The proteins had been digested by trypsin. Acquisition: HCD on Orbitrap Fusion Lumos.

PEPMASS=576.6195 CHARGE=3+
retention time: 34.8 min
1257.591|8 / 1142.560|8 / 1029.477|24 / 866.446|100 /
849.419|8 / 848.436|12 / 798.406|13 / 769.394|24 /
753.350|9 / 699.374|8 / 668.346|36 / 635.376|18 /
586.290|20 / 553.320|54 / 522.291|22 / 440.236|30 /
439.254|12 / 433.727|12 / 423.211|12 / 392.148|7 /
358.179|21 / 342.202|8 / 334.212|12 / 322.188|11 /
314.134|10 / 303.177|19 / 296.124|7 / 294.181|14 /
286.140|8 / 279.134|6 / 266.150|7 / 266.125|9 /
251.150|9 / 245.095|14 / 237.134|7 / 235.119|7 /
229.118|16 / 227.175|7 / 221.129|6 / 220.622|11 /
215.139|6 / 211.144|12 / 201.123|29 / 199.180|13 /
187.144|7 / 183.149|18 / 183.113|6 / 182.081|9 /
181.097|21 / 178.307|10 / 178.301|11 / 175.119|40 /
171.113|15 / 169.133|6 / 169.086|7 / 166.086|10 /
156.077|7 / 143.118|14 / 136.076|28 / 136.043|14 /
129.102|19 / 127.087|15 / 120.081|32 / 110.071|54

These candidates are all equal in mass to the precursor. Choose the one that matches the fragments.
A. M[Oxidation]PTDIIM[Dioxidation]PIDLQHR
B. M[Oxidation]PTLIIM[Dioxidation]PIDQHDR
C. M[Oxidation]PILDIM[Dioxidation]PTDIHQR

C. Tally of matched b and y ions: 6 for A, 3 for B and 16 for C.

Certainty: very likely, 90%
Marked peaks: 110.071 Imm-H, 175.119 y_1, 181.097 b_2-CH4SO, 183.149 internal PI-CO, 199.180 internal IL-CO, 201.123 internal LD-CO, 211.144 internal PI, 220.622 y_3++, 227.175 internal IL, 229.118 internal LD, 245.095 b_2, 251.150 internal IH, 266.125 internal HQ, 294.181 b_3-CH4SO, 296.124 internal PTD-H2O, 303.177 y_2, 314.134 internal PTD, 342.202 internal ILD, 358.179 b_3, 392.148 internal DIM[Dioxidation], 423.211 y_3-NH3, 433.727 y_7++, 439.254 internal PILD, 440.236 y_3, 522.291 b_5-CH4SO, 553.320 y_4, 586.290 b_5, 635.376 b_6-CH4SO, 668.346 y_5, 699.374 b_6, 769.394 y_6, 798.406 b_7-CH4SO, 848.436 y_7-H2O, 849.419 y_7-NH3, 866.446 y_7, 1029.477 y_8, 1142.560 y_9, 1257.591 y_10